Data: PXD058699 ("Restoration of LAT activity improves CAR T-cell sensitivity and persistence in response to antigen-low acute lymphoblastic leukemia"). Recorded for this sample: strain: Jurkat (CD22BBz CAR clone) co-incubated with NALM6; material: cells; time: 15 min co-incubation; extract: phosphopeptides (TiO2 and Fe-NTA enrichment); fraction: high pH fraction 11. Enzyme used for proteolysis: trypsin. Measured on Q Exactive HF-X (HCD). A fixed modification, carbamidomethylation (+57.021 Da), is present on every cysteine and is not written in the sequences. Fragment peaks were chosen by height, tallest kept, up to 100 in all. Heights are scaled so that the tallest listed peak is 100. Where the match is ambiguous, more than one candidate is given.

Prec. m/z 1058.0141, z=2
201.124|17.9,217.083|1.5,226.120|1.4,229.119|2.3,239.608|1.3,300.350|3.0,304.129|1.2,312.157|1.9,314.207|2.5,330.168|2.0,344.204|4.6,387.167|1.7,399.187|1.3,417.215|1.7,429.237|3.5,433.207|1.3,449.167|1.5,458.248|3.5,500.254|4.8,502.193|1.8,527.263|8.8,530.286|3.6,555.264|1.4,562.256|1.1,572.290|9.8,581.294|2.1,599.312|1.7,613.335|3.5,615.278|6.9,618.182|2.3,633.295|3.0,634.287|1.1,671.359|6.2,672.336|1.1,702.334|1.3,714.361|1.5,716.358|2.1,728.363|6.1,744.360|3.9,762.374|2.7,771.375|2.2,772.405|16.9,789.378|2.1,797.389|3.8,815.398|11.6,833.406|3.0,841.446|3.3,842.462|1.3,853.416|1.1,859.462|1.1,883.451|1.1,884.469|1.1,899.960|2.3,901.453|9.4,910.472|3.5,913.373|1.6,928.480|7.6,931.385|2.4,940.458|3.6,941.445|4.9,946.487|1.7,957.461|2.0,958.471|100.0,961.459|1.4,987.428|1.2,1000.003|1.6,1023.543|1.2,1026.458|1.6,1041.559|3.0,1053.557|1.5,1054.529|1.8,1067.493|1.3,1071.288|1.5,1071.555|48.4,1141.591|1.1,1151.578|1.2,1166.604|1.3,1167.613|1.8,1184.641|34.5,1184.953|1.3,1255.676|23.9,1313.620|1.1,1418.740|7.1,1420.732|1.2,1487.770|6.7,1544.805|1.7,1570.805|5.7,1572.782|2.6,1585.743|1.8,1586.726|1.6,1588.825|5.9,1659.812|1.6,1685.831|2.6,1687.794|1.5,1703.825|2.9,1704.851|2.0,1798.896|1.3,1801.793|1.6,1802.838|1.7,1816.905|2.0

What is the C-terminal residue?
Arginine, R.

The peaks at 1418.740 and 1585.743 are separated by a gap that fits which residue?
Gap: 167.003 | Match: serine (S) with phosphorylation | Residue mass: 166.998

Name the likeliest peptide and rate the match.
TVLDTS[Phospho]YALIGETVNNYR[Label:13C(6)]
Confidence in the match: 0.99

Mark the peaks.
958.471 y8; 1071.555 y9; 1184.641 y10; 1255.676 y11; 201.124 b2; 772.405 y6; 572.290 y4; 901.453 y7; 1418.740 y12; 1487.770 y13-98; 671.359 y5; 1588.825 y14-98; 941.445 y8-17; 344.204 y2; 940.458 y8-18; 530.286 b5; 429.237 b4; 458.248 y3; 833.406 b8-98; 1703.825 y15-98; 762.374 b7-98; 314.207 b3; 931.385 b8; 229.119 internal LD; 330.168 internal LDT; 312.157 internal LDT-18; 1585.743 y13; 1054.529 y9-17; 1167.613 y10-17; 946.487 b9-98; 1026.458 b9-18; 913.373 b8-18; 217.083 internal DT; 555.264 y4-17

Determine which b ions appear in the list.
b2, b3, b4, b5 and b8.

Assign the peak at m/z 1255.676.
m/z 1255.676 = y11; the last 11 residues (ALIGETVNNYR), charge 1+.